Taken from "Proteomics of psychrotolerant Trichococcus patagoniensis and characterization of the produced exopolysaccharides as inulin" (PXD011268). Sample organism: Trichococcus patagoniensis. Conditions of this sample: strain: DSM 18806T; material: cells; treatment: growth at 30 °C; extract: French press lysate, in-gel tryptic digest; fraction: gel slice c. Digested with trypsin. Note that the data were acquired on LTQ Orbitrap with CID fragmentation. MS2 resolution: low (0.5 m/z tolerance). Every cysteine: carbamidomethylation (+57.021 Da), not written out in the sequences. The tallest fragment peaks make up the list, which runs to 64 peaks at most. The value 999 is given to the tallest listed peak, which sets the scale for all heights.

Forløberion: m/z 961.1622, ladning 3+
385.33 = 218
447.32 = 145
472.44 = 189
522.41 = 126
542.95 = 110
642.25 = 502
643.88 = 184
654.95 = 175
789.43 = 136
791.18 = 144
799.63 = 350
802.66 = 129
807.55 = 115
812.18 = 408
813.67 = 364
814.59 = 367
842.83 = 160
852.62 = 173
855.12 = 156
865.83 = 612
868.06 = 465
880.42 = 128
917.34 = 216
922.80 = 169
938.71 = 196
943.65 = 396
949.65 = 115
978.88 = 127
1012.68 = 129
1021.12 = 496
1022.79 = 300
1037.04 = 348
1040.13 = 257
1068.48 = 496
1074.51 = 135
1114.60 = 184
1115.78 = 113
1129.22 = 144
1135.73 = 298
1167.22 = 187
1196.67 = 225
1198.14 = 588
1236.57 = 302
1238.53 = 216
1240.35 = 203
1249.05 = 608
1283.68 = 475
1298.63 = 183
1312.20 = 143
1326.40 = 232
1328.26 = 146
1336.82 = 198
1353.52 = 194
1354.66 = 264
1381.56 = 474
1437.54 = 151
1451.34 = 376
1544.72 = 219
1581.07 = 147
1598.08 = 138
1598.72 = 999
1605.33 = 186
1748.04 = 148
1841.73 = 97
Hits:
* YFLETGNIVNSVNFPGVDIAMQSPIR | strong, 90%
Modifications: none | Elemental formula: C130H201N33O39S | Theoretical neutral mass: 2880.4480 Da | Error: +5.8 ppm | Source protein: D-3-phosphoglycerate dehydrogenase (C8U37_105167, A0A2T5IN82) | Protein positions: 291-316 | Precursor neutral mass: 2880.465 Da
Annotation: y(3) = 385.33 | y(4) = 472.44 | y(12)(2+) = 642.25 | b(14)(2+) = 799.63 | y(16)(2+) = 865.83 | b(16)-H2O(2+) = 868.06 | b(17)-H2O(2+) = 917.34 | y(17)(2+) = 922.80 | y(21)(2+) = 1114.60 | b(22)-H2O(2+) = 1196.67 | b(11) = 1238.53 | b(23)(2+) = 1249.05 | y(12) = 1283.68 | b(25)(2+) = 1354.66 | y(14) = 1544.72 | b(14) = 1598.72